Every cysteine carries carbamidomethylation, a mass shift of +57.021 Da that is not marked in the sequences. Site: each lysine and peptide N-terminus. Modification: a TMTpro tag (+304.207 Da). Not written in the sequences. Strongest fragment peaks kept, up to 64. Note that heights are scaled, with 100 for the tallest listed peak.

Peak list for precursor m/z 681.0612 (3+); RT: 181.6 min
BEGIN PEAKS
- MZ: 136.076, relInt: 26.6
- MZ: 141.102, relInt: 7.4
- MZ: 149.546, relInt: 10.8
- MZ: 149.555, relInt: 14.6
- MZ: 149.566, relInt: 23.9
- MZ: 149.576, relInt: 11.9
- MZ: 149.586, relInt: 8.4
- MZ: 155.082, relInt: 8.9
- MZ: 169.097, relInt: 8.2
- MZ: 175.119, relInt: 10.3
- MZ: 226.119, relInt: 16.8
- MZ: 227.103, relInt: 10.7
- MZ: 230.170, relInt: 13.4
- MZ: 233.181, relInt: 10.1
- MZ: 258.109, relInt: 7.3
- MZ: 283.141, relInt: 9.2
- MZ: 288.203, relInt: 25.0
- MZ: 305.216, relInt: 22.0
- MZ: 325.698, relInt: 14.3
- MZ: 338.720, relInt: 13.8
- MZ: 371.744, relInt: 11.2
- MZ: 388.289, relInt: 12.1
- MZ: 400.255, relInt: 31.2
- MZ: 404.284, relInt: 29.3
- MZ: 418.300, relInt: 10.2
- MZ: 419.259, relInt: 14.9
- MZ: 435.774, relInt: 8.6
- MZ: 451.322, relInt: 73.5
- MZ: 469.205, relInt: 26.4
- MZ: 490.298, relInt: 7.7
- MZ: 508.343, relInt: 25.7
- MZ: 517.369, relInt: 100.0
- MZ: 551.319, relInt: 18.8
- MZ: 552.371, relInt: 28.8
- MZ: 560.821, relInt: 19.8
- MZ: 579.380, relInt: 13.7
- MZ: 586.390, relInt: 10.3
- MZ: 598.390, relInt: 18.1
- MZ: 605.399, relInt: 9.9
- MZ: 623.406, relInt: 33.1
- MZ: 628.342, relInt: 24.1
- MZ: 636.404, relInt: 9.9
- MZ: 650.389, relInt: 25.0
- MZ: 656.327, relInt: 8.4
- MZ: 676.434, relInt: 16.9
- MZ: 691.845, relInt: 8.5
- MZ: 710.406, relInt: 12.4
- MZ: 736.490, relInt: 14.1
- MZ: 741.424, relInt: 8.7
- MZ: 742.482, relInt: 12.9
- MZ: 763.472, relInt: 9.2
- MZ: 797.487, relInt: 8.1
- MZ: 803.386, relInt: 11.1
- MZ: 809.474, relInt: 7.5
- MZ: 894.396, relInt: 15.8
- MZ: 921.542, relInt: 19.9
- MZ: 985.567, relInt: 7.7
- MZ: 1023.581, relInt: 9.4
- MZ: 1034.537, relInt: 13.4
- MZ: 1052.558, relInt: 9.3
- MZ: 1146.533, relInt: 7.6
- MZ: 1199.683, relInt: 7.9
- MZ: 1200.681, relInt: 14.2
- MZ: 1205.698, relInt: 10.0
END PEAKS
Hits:
* M[Oxidation]VVITGPPEAQFK, confident, 98%
Modifications: oxidation on M1
Molecular formula: C81[13C]14H155N17[15N]4O25S
Calculated monoisotopic mass: 2040.1575 Da
Precursor mass error: +2.1 ppm
Matched intensity: 22%
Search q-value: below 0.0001
Protein match: Insulin-like growth factor 2 mRNA-binding protein 1 (Igf2bp1, O88477)
Protein positions: 453-465
Observed mass: 2040.162 Da
Order taken from the database: M1-V2, T5-G6, P8-E9, A10-Q11
What each peak is: {"y1": 451.322, "y2": 598.390, "y4": 797.487, "y6": 1023.581, "y7^2": 560.821, "b2": 551.319, "b3": 650.389, "b4": 763.472, "b6": 921.542, "b3-CH4SO": 586.390, "tag ion": 305.216}
Apparently also in the isolation window: VIPQGADSTMLATK (3+, m/z 680.73): b2 517.369, y2 552.371, y3 623.406, y4 736.490, b4 742.482, b7 985.567

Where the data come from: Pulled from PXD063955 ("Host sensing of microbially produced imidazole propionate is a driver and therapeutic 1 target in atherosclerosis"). Species of origin: Mus musculus. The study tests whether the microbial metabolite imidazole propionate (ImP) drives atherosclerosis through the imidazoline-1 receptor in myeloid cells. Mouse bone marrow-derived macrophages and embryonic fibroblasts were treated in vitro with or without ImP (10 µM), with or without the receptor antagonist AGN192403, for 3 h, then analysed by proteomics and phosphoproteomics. Cleaved with trypsin. Instrument and fragmentation method: Orbitrap Fusion, HCD.